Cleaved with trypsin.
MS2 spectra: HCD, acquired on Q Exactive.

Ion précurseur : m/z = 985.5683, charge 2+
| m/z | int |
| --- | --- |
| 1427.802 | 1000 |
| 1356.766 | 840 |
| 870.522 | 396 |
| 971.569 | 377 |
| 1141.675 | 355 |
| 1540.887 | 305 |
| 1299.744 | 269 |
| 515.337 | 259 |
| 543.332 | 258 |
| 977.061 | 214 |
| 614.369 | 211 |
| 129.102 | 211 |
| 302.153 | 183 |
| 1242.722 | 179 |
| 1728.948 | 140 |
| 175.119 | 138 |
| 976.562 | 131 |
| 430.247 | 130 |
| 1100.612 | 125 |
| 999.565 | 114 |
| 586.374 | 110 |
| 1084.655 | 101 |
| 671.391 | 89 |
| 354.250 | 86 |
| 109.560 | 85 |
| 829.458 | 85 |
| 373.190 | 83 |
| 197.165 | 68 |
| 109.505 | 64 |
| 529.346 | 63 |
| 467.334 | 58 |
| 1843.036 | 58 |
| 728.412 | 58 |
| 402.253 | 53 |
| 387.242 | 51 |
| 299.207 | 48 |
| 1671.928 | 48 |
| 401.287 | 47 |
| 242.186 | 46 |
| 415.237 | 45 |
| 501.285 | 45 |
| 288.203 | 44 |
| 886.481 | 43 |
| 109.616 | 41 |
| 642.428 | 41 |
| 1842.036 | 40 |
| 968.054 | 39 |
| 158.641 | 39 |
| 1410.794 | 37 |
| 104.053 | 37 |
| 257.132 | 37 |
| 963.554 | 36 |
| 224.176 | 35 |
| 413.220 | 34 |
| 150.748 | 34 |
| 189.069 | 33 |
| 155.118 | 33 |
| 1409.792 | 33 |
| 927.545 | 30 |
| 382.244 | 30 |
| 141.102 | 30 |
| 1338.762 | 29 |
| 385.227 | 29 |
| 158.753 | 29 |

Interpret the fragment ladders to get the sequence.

Precursor record: m/z 985.5683 | charge 2+ | neutral mass 1969.122 Da.

The y-ion series, read from the C-terminus, with a start of 19.018 (water plus a proton):
y1 175.119: +156.101 = R
y2 288.203: +113.084 = L/I
y3 401.287: +113.084 = L/I
y4 529.346: +128.059 = Q
y5 642.428: +113.082 = L/I
y7 870.522: +228.094 = possibly D + L/I, or E + V, or M + P, or N + N (order not shown)
y8 971.569: +101.047 = T
y9 1084.655: +113.086 = L/I
y10 1141.675: +57.020 = G
y11 1242.722: +101.047 = T
y12 1299.744: +57.022 = G
y13 1356.766: +57.022 = G
y14 1427.802: +71.036 = A
y15 1540.887: +113.085 = L/I
y16 1671.928: +131.041 = M
y17 1728.948: +57.020 = G
y18 1842.036: +113.088 = L/I
Taking the last y ion from MH+ leaves 128.09 = K

b series read N-terminus first; origin at a proton (1.007):
b2 242.186: +241.179 = possibly K + L/I (order not shown)
b3 299.207: +57.021 = G
b4 430.247: +131.040 = M
b5 543.332: +113.085 = L/I
b6 614.369: +71.037 = A
b7 671.391: +57.022 = G
b8 728.412: +57.021 = G
b9 829.458: +101.046 = T
b10 886.481: +57.023 = G
b11 999.565: +113.084 = L/I
b12 1100.612: +101.047 = T

These steps get as far as KLGMLAGGTGLT[gap 228.094]LQLLR, leaving the gaps open. Read L as L or I.

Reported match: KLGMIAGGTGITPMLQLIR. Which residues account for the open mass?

PM weighs 228.093, for the gap of 228.094.
Calculated mass 1969.122 Da; observed 1969.122 Da.

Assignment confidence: firm
Marked peaks:
* 175.119 = y_1 +R
* 288.203 = y_2 +I
* 401.287 = y_3 +L
* 529.346 = y_4 +Q
* 642.428 = y_5 +L
* 870.522 = y_7 +PM
* 971.569 = y_8 +T
* 1084.655 = y_9 +I
* 1141.675 = y_10 +G
* 1242.722 = y_11 +T
* 1299.744 = y_12 +G
* 1356.766 = y_13 +G
* 1427.802 = y_14 +A
* 1540.887 = y_15 +I
* 1671.928 = y_16 +M
* 1728.948 = y_17 +G
* 1842.036 = y_18 +L
* 242.186 = b_2 +KL
* 299.207 = b_3 +G
* 430.247 = b_4 +M
* 543.332 = b_5 +I
* 614.369 = b_6 +A
* 671.391 = b_7 +G
* 728.412 = b_8 +G
* 829.458 = b_9 +T
* 415.237 = b_9 2+
* 886.481 = b_10 +G
* 999.565 = b_11 +I
* 1100.612 = b_12 +T
* 1338.762 = y_13-H2O
* 1409.792 = y_14-H2O
* 224.176 = b_2-H2O
* 413.220 = b_4-NH3
* 402.253 = a_4
* 515.337 = a_5
* 586.374 = a_6
* 976.562 = p-H2O 2+
* 977.061 = p-NH3 2+
* 189.069 = internal-GM
* 302.153 = internal-LGM
* 373.190 = internal-MLQ
* 104.053 = imm. M
* 1410.794 = y_14-H2O isotope
* 1843.036 = y_18 isotope